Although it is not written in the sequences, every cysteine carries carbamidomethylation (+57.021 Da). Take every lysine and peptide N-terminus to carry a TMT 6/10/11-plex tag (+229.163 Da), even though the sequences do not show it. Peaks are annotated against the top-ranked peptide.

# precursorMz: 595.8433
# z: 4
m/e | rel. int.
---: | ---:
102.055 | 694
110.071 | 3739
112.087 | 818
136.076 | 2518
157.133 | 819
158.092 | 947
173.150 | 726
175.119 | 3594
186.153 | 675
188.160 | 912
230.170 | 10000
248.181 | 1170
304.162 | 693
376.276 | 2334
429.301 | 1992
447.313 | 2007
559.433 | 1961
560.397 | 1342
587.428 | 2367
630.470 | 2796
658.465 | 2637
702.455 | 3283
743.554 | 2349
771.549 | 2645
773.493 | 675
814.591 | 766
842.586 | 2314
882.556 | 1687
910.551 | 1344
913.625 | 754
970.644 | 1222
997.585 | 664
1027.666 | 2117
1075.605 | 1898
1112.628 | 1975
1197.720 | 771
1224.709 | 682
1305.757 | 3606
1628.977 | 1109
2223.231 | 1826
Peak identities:
m/z 175.119: y1+
m/z 1075.605: y7+
m/z 587.428: b1+
m/z 658.465: b2+
m/z 771.549: b3+
m/z 842.586: b4+
m/z 913.625: b5+
m/z 970.644: b6+
m/z 1027.666: b7+
m/z 1305.757: b9+
m/z 158.092: y1-NH3+
m/z 559.433: a1+
m/z 630.470: a2+
m/z 743.554: a3+
m/z 814.591: a4+
m/z 102.055: immonium E
m/z 112.087: immonium R-NH3
m/z 136.076: immonium Y
m/z 230.170: tag ion
Rank 1: KALAAGGYDVEKNNSR
Estimated confidence: very high
Modified residues: only the fixed ones | Chemical formula: C95[13C]12H177N26[15N]3O31 | Calculated monoisotopic mass: 2379.3479 Da | Mass error: -1.6 ppm | Cleavages seen: 9 of 15 | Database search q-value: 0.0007 | Protein: Histone H1.5 (H1-5, P16401) | Protein positions: 67-82 | Precursor neutral mass: 2379.344 Da | Stretches of unproven order: Y8-D9, V10-S15

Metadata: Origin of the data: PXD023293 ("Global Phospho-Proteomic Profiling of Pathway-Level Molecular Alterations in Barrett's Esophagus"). organism=Homo sapiens. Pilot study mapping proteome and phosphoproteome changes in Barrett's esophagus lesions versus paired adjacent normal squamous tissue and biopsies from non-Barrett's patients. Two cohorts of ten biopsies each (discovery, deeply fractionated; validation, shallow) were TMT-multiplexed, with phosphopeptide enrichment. The sample: material: esophageal biopsy; multiplexed: Barrett's esophagus, paired adjacent normal and non-Barrett's control biopsies. Proteins were cut into peptides with trypsin. Data acquired on Q Exactive HF-X. These are deconvoluted peaks, so an ion of higher charge, the precursor included, can appear at its 1+ m/z.